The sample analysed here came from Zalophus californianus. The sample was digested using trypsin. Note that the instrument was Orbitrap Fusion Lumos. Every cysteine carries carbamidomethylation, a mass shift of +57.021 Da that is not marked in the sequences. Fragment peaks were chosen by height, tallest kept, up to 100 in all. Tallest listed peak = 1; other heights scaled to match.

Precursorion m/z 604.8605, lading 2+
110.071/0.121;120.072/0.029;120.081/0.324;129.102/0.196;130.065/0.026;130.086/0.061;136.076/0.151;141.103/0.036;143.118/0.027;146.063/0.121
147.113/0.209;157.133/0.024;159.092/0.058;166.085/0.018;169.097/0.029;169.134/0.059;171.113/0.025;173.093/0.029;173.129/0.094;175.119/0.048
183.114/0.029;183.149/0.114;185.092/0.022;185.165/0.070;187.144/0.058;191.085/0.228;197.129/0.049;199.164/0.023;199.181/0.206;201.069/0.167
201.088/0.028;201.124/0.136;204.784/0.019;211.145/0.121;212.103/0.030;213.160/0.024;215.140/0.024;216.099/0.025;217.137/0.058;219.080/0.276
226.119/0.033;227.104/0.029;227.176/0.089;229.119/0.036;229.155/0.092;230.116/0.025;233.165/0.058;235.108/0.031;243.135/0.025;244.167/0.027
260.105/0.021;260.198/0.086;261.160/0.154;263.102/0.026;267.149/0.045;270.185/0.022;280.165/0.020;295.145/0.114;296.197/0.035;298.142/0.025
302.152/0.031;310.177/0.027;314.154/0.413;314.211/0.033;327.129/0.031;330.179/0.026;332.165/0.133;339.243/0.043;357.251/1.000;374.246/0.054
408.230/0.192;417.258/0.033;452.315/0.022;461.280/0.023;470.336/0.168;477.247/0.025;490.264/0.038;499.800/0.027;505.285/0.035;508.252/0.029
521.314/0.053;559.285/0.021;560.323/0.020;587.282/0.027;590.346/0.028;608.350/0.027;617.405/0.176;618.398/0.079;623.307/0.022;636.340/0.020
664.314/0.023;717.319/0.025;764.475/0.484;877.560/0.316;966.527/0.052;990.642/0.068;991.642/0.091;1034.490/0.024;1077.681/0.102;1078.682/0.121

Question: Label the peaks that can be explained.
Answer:
mz,ion
147.113,y(1) +K
260.198,y(2) +L
357.251,y(3) +P
470.336,y(4) +L
617.405,y(5) +F
764.475,y(6) +F
877.560,y(7) +I
990.642,y(8) +I
1077.681,y(9) +S
219.080,b(2) +MS
332.165,b(3) +I
129.102,y(1)-H2O
130.086,y(1)-NH3
339.243,y(3)-H2O
201.069,b(2)-H2O
314.154,b(3)-H2O
191.085,a(2)
173.129,int SI-CO
183.114,int SI-H2O
183.149,int LP-CO
199.181,int II-CO
201.124,int SI
211.145,int LP
227.176,int II
233.165,int IF-CO
261.160,int IF
267.149,int FF-CO
295.145,int FF
296.197,int SII-H2O
314.211,int SII
374.246,int IIF
408.230,int IFF
461.280,int SIIF
505.285,int FFLP
521.314,int IIFF
120.081,immonium F
1078.682,y(9) 13C

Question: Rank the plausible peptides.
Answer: MSIIFFLPLK [secure]

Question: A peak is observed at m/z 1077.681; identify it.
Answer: Ion y(9) is the peak at m/z 1077.681: the last 9 residues (SIIFFLPLK), charge 1+.

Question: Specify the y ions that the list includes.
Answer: y1, y2, y3, y4, y5, y6, y7, y8 and y9.